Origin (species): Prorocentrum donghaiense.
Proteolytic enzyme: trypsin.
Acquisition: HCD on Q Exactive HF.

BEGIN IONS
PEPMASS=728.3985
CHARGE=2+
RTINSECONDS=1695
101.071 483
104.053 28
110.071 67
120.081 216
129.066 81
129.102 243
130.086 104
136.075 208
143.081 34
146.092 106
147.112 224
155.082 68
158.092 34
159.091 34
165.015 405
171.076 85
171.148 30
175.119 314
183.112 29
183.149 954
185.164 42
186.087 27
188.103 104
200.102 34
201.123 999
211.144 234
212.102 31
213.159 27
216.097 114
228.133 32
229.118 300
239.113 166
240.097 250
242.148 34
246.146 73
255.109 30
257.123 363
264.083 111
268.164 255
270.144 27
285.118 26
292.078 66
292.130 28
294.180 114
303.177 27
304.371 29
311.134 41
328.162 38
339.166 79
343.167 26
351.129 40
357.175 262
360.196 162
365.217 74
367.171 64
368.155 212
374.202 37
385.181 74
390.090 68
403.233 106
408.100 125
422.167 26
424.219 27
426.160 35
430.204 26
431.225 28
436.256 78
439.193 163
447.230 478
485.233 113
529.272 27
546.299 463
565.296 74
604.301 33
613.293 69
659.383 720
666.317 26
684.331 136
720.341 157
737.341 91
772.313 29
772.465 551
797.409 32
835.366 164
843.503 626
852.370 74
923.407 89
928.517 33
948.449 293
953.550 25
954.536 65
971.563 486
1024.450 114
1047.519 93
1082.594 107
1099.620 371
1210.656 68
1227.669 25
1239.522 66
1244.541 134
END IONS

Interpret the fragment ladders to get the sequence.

The precursor appears at m/z 728.3985 with charge 2+; its neutral mass is 1454.782 Da.

y series, C-terminal residue first, counted from water plus a proton (19.018):
y1 175.119: +156.101 = R
y2 303.177: +128.058 = Q
y3 360.196: +57.019 = G
y4 447.230: +87.034 = S
y5 546.299: +99.069 = V
y6 659.383: +113.084 = L/I
y7 772.465: +113.082 = L/I
y8 843.503: +71.038 = A
y9 971.563: +128.060 = Q
y10 1099.620: +128.057 = Q
y11 1227.669: +128.049 = Q
What is left from the last y ion to MH+: 228.12 = a gap that may be D + L/I, or E + V (this step gives no order)

Starting from a proton (1.007), the b series reads from the N-terminus:
b2 229.118: +228.111 = a gap that may be D + L/I, or E + V, or M + P (this step gives no order)
b3 357.175: +128.057 = Q
b4 485.233: +128.058 = Q
b5 613.293: +128.060 = Q
b6 684.331: +71.038 = A
b7 797.409: +113.078 = L/I

Putting the steps together: [228.111 Da]QQQALLVSGQR. This is not a full sequence. Each L may be isoleucine.

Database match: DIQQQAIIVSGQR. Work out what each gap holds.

Gap 228.111 -> DI (228.111)
Peptide mass: 1454.784 Da (calculated).

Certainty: firm
Ion assignments:
m/z 175.119: y1
m/z 303.177: y2
m/z 360.196: y3
m/z 447.230: y4
m/z 546.299: y5
m/z 659.383: y6
m/z 772.465: y7
m/z 843.503: y8
m/z 971.563: y9
m/z 1099.620: y10
m/z 1227.669: y11
m/z 229.118: b2
m/z 357.175: b3
m/z 485.233: b4
m/z 613.293: b5
m/z 684.331: b6
m/z 797.409: b7
m/z 158.092: y1-NH3
m/z 430.204: y4-NH3
m/z 529.272: y5-NH3
m/z 953.550: y9-H2O
m/z 954.536: y9-NH3
m/z 1082.594: y10-NH3
m/z 1210.656: y11-NH3
m/z 339.166: b3-H2O
m/z 666.317: b6-H2O
m/z 201.123: a2
m/z 185.164: int. IV-CO
m/z 186.087: int. GQ
m/z 200.102: int. QA
m/z 213.159: int. IV
m/z 242.148: int. IQ
m/z 257.123: int. QQ
m/z 328.162: int. QQA
m/z 385.181: int. QQQ
m/z 101.071: Q immonium